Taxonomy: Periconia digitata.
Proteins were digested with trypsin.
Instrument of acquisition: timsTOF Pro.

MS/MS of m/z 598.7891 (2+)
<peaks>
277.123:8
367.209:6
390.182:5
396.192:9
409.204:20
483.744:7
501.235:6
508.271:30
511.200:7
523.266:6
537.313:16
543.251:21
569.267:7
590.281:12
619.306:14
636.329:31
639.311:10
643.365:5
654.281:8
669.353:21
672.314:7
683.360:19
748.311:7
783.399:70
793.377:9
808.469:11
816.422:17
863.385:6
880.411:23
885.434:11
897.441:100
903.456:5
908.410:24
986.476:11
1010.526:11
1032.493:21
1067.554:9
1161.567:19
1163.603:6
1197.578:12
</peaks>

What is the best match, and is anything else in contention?
EGINFQVFDK (confidence 0.90)

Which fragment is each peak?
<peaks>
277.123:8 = none
367.209:6 = none
390.182:5 = none
396.192:9 = b4-H2O
409.204:20 = y3
483.744:7 = none
501.235:6 = none
508.271:30 = y4
511.200:7 = none
523.266:6 = none
537.313:16 = none
543.251:21 = b5-H2O
569.267:7 = none
590.281:12 = prec-NH3++
619.306:14 = y5-NH3
636.329:31 = y5
639.311:10 = none
643.365:5 = none
654.281:8 = none
669.353:21 = none
672.314:7 = none
683.360:19 = none
748.311:7 = none
783.399:70 = y6
793.377:9 = none
808.469:11 = none
816.422:17 = none
863.385:6 = none
880.411:23 = y7-NH3
885.434:11 = none
897.441:100 = y7
903.456:5 = none
908.410:24 = none
986.476:11 = none
1010.526:11 = y8
1032.493:21 = b9-H2O
1067.554:9 = y9
1161.567:19 = none
1163.603:6 = none
1197.578:12 = none
</peaks>

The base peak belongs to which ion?
The peak at m/z 897.441 belongs to y7, i.e. the last 7 residues (NFQVFDK), charge 1+.